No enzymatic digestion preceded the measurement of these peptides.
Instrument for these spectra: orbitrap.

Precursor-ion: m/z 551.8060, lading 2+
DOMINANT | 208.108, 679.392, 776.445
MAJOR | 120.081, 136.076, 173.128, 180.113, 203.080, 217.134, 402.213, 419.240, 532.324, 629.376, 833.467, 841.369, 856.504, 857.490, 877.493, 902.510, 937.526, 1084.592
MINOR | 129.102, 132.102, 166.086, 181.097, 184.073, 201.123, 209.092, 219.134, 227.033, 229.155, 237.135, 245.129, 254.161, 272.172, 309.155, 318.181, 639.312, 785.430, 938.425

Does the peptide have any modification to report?
None.

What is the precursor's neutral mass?
1101.597 Da [(m/z − 1.00728) × 2].

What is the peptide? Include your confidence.
QPTPFLPRF (firm)

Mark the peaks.
120.08: immonium F; 166.09: y1; 208.11: b2-18; 209.09: b2-17; 217.13: internal-PF-28; 245.13: internal-PF; 254.16: internal-PR; 309.16: b3-18; 402.21: y3-17; 419.24: y3; 532.32: y4; 679.39: y5; 776.45: y6; 877.49: y7; 937.53: b8

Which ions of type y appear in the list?
y1, y3, y4, y5, y6 and y7.

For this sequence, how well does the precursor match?
We calculate m/z 551.8058, so the error is +0.3 ppm.

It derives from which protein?
Procollagen-lysine,2-oxoglutarate 5-dioxygenase 2 (PLOD2, O00469), residues 306 to 314 (not unique: other genes encoding it, 1).